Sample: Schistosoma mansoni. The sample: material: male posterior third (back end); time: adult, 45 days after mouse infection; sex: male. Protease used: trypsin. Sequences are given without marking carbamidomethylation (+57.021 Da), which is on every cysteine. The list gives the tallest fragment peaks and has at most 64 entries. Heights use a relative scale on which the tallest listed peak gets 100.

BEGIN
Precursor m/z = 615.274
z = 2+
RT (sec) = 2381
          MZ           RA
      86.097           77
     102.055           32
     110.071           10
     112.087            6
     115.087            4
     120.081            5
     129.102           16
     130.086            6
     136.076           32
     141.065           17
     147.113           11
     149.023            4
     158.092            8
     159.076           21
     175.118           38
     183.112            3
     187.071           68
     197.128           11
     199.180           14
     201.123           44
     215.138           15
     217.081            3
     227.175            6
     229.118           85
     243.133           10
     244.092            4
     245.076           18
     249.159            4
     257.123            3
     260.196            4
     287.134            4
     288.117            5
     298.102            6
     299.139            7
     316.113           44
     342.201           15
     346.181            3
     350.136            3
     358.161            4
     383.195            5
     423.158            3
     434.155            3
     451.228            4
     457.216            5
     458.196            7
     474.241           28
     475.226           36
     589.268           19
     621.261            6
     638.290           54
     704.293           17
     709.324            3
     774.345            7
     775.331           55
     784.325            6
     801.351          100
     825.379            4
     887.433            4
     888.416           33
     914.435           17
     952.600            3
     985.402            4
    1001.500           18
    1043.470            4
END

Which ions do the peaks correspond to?
175.118 [y1]; 475.226 [y4]; 638.290 [y5]; 801.351 [y6]; 914.435 [y7]; 1043.470 [y8]; 187.071 [b2]; 316.113 [b3]; 158.092 [y1-NH3]; 287.134 [y2-NH3]; 457.216 [y4-H2O]; 458.196 [y4-NH3]; 621.261 [y5-NH3]; 784.325 [y6-NH3]; 298.102 [b3-H2O]; 159.076 [a2]; 288.117 [a3]; 215.138 [internal-EI-CO]; 217.081 [internal-DE-CO]; 243.133 [internal-EI]; 244.092 [internal-NE]; 245.076 [internal-DE]; 358.161 [internal-DEI]; 86.097 [imm(L/I)]; 102.055 [imm(E)]; 112.087 [imm(R-NH3)]; 136.076 [imm(Y)]

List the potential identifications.
ADEIYYGNER (very strong, 99%)

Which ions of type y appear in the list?
y1, y4, y5, y6, y7 and y8.

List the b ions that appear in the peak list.
b2 and b3.

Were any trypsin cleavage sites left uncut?
None.

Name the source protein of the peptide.
ATP synthase subunit b (G4VJX8), residues 68 to 77.